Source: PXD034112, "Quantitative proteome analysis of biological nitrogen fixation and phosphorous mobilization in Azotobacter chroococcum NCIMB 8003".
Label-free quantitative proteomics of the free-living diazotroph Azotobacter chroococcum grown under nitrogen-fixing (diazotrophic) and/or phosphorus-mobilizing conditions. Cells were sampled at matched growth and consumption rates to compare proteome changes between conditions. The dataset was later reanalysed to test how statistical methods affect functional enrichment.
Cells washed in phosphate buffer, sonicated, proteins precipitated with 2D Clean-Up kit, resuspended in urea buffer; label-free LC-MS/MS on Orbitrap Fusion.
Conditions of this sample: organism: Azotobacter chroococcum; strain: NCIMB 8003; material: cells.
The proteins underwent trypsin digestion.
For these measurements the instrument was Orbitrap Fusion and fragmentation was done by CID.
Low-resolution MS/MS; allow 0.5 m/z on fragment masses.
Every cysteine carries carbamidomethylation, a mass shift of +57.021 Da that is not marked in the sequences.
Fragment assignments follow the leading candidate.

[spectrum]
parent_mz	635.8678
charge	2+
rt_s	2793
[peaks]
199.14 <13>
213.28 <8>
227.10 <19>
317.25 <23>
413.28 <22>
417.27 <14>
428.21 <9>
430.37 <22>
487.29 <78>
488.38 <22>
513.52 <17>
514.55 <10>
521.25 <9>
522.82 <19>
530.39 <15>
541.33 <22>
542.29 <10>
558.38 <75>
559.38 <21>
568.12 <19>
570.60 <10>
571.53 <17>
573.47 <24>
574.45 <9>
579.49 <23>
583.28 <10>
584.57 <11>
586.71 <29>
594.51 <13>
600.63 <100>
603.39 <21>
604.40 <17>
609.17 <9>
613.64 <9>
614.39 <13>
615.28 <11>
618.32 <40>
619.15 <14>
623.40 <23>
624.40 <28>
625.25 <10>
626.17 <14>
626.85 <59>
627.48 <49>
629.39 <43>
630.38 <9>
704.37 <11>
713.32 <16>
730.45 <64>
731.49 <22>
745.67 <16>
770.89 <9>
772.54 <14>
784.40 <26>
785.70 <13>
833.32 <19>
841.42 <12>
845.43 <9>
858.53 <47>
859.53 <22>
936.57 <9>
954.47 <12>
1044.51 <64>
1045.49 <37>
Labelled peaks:
y3 +AAR: 317.25
y4 +L: 430.37
y5 +G: 487.29
y6 +A: 558.38
y7 +A: 629.39
y8 +T: 730.45
y9 +Q: 858.53
y11 +GE: 1044.51
y11^2: 522.82
y12^2 +L: 579.49
b2 +LL: 227.10
b4 +GE: 413.28
b5 +Q: 541.33
b7 +TA: 713.32
b8 +A: 784.40
b9 +G: 841.42
b10 +L: 954.47
b6-H2O: 624.40
b10-H2O: 936.57
a2: 199.14
a6: 614.39
parent-H2O^2: 626.85
y5 iso1: 488.38
b5 iso1: 542.29
y6 iso1: 559.38
b6-H2O iso1: 625.25
y7 iso1: 630.38
y8 iso1: 731.49
y9 iso1: 859.53
y11 iso1: 1045.49
Call: LLGEQTAAGLAAR (99%)
Mods: none
Molecular formula: C54H95N17O18
Monoisotopic mass: 1269.7041 Da
Mass error: +13.3 ppm
Cleavages seen: 9 of 12
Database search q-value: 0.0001
Observed mass: 1269.721 Da